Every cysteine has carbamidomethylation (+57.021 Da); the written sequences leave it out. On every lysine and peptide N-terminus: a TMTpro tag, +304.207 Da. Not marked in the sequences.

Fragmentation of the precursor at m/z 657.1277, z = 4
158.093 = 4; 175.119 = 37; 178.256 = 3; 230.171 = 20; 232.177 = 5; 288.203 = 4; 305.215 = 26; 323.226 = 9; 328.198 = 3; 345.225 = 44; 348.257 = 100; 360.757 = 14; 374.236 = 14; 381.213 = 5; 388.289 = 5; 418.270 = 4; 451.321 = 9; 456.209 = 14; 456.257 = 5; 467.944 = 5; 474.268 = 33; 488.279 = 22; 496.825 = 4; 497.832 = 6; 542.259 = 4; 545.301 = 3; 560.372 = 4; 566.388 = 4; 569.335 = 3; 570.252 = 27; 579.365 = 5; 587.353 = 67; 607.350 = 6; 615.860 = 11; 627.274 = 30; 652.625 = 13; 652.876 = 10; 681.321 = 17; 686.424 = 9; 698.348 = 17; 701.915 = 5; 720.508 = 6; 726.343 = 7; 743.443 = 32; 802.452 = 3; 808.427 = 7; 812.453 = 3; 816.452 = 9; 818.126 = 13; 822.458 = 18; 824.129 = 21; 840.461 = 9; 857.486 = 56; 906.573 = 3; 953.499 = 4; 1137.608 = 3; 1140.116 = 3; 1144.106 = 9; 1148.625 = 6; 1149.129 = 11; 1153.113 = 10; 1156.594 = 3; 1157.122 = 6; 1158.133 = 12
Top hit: GKLSYTQQM(+15.99)EDLKR 90%
Modifications: oxidation on M9
Elemental formula: C96[13C]21H196N24[15N]6O34S
Calculated mass: 2624.4778 Da
Precursor mass error: +1.5 ppm
Intensity explained: 17%
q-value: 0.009
Protein match: Myosin-6 (Myh6, Q02566)
Position in protein: 1306-1319
Organism: Mus musculus
Stretches of unproven order: G1-S4, T6-E10, L12-K13
Fragment assignments: 175.119 y1, 720.508 y3, 360.757 y3²⁺, 418.270 y4²⁺, 497.832 b4²⁺, 579.365 b5²⁺, 953.499 b11²⁺, 158.093 y1-NH3, 822.458 b9-H2O²⁺, 652.625 precursor-H2O⁴⁺, 652.876 precursor-NH3⁴⁺, 305.215 intact tag

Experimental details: This sample is of Mus musculus origin. Sample conditions: material: heart. Protein digestion was performed with trypsin. Instrument: Orbitrap Fusion Lumos; fragmentation: HCD.